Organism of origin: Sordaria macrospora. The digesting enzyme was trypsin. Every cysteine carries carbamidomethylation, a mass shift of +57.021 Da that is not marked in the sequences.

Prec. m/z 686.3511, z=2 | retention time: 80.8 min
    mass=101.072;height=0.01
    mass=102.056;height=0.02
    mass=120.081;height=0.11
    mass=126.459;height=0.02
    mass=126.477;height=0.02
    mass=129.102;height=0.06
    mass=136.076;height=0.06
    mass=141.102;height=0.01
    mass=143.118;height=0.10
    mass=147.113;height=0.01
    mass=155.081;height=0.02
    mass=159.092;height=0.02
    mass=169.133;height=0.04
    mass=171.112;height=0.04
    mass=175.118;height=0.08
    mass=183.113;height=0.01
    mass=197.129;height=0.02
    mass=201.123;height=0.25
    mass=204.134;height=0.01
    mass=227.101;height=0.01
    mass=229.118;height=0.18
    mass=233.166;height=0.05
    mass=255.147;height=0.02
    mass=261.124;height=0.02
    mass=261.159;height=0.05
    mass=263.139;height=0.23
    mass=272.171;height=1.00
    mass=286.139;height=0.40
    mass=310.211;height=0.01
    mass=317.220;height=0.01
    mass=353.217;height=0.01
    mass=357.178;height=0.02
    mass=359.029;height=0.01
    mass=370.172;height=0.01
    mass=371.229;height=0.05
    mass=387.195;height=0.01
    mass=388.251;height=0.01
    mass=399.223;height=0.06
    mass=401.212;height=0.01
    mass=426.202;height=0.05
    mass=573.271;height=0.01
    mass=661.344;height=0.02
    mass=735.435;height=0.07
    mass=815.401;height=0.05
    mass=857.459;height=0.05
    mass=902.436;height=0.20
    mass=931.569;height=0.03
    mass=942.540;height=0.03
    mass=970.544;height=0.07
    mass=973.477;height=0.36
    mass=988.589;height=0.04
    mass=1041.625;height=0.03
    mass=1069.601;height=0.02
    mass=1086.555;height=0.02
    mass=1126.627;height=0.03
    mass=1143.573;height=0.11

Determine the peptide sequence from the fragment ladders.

The precursor ion (m/z 686.3511, charge 2+) has a neutral mass of 1370.688 Da.

y ions, from the C-terminus, starting at water plus a proton (19.018):
y1 175.118: +156.100 = R
y2 272.171: +97.053 = P
y3 387.195: +115.024 = D
y4 573.271: +186.076 = W
y6 815.401: +242.130 = a gap that may be E + L/I, or K + N (this step gives no order)
y7 902.436: +87.035 = S
y8 973.477: +71.041 = A
y9 1086.555: +113.078 = L/I
y10 1143.573: +57.018 = G
Gap between the last y ion and the whole peptide (MH+): 228.12 = a gap that may be D + L/I, or E + V (this step gives no order)

From the N-terminus, the b series, with one proton (1.007) as its origin:
b2 229.118: +228.111 = a gap that may be D + L/I, or E + V, or M + P (this step gives no order)
b3 286.139: +57.021 = G
b4 399.223: +113.084 = L/I

Partial sequence: <gap 228.111>GLAS<gap 242.130>WDPR. L = Leu or Ile.

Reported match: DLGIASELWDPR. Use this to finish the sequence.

Gap 228.111 -> DL (228.111)
Gap 242.130 -> EL (242.127)
The peptide's calculated mass is 1370.683 Da.

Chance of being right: 0.99
Fragment assignments:
175.118 y1
272.171 y2
387.195 y3
573.271 y4
815.401 y6
902.436 y7
973.477 y8
1086.555 y9
1143.573 y10
229.118 b2
286.139 b3
399.223 b4
255.147 y2-NH3
370.172 y3-NH3
201.123 a2
371.229 a4
143.118 int LG-CO
171.112 int LG
102.056 immonium E
159.092 immonium W